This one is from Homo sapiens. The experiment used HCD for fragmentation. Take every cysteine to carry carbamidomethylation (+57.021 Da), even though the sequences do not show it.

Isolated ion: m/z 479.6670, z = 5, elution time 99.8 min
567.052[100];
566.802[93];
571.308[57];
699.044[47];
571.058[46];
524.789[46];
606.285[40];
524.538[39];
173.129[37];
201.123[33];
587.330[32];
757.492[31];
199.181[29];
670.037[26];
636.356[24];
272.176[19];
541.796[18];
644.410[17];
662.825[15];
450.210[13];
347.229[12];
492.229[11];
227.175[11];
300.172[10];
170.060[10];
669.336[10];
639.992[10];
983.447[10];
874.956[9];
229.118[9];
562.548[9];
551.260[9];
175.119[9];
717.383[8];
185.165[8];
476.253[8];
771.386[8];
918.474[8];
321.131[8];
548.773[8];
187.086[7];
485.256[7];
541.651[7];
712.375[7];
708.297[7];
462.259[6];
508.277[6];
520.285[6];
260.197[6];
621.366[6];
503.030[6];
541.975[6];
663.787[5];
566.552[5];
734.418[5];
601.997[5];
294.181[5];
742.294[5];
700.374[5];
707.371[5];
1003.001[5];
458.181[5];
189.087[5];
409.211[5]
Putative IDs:
1. LWSTFHRPELVRPALEN[Deamidated]SLK	0.85
2. LWSTFHRPELVRPALENSLK as its M+1 isotope	0.10
Mods: deamidation on N17; Monoisotopic mass: 2393.2856 Da; Mass error: +5.4 ppm; Intensity explained: 20%; Source protein: Aldo-keto reductase family 1 member C3 (AKR1C3, P42330); Location: 85-104; Protein's organism: Homo sapiens; Observed mass: 2393.299 Da
Explained peaks, taking the likeliest candidate: 260.197 y2, 272.176 a2, 300.172 b2, 347.229 y3, 462.259 y4, 476.253 parent-NH3^5, 508.277 b12^3, 541.651 y14^3, 587.330 y15^3, 601.997 b15^3, 636.356 y16^3, 670.037 y17^3, 699.044 y18^3, 712.375 b18^3